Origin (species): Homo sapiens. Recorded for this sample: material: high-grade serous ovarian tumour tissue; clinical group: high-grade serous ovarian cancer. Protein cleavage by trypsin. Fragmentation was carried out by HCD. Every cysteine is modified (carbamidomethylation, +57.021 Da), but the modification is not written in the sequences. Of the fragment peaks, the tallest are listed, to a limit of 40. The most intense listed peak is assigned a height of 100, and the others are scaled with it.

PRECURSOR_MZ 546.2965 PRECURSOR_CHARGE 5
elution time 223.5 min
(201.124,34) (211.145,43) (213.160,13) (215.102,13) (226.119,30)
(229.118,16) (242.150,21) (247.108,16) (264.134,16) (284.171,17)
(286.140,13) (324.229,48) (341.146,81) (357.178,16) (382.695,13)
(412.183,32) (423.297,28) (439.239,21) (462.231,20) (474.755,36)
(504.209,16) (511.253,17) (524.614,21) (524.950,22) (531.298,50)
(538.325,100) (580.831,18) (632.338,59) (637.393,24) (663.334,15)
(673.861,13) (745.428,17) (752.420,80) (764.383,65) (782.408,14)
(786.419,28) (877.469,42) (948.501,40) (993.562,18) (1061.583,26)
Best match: PLLVDVDLQYPQDAVLALTQNHHK
ID confidence: 99%
Calculated mass: 2726.4392 Da
Matched intensity: 88%
Bond coverage: 16 of 23
Source protein: Inter-alpha-trypsin inhibitor heavy chain H1 (ITIH1, P19827)
Residues whose order the peaks leave open: P1-L2, L8-Q9, P11-Q12, D13-A14, Q20-H22, H23-K24
Fragment matches: 201.124 = internal DL-CO | 211.145 = b(2) | 213.160 = internal LV | 215.102 = internal VD | 226.119 = internal PQ | 229.118 = internal DL | 242.150 = internal LQ | 284.171 = y(2) | 286.140 = internal DAV | 324.229 = b(3) | 341.146 = internal PQD | 357.178 = internal DLQ | 382.695 = y(6)(2+) | 412.183 = internal PQDA | 423.297 = b(4) | 439.239 = y(7)(2+) | 474.755 = y(8)(2+) | 504.209 = internal YPQD | 511.253 = internal PQDAV | 524.614 = y(14)(3+) | 524.950 = y(14)(3+) 13C | 531.298 = y(9)(2+) | 538.325 = b(5) | 580.831 = y(10)(2+) | 637.393 = b(6) | 663.334 = y(5) | 673.861 = y(12)(2+) | 752.420 = b(7) | 764.383 = y(6) | 786.419 = y(14)(2+) | 877.469 = y(7) | 948.501 = y(8) | 993.562 = b(9) | 1061.583 = y(9)